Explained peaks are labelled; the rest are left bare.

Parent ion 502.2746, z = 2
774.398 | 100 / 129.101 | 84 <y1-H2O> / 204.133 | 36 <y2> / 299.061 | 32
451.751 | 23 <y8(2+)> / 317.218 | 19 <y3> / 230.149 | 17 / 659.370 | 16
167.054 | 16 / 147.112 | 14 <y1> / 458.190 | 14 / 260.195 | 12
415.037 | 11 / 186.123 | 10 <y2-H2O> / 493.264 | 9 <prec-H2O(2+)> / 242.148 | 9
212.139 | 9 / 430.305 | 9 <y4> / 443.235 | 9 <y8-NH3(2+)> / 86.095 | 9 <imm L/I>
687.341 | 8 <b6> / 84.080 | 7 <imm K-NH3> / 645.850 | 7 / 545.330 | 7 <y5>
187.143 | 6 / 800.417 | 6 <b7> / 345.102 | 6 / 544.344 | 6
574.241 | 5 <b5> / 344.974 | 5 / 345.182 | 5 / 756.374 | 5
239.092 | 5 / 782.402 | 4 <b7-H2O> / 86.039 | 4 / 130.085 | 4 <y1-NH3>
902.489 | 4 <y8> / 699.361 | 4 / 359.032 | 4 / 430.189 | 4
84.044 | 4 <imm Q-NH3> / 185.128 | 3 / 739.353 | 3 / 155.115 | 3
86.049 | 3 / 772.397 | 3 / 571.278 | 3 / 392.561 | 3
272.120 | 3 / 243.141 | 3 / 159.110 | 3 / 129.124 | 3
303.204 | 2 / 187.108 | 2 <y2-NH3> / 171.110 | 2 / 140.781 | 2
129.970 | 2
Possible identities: {"TQQTDLLGK": "high"}
PTMs: none | Formula: C42H74N12O16 | Explained intensity: 45% | Bonds covered: 6 of 8 | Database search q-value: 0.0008 | Observed mass: 1002.535 Da | Order not fixed by the main ion series: Q2-T4

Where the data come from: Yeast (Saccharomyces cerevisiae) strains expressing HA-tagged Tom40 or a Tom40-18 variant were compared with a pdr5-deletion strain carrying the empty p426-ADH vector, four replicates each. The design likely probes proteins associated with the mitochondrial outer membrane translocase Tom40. Recorded for this sample: organism: Saccharomyces cerevisiae. Peptides were generated by digestion with trypsin. The spectra were recorded with HCD fragmentation.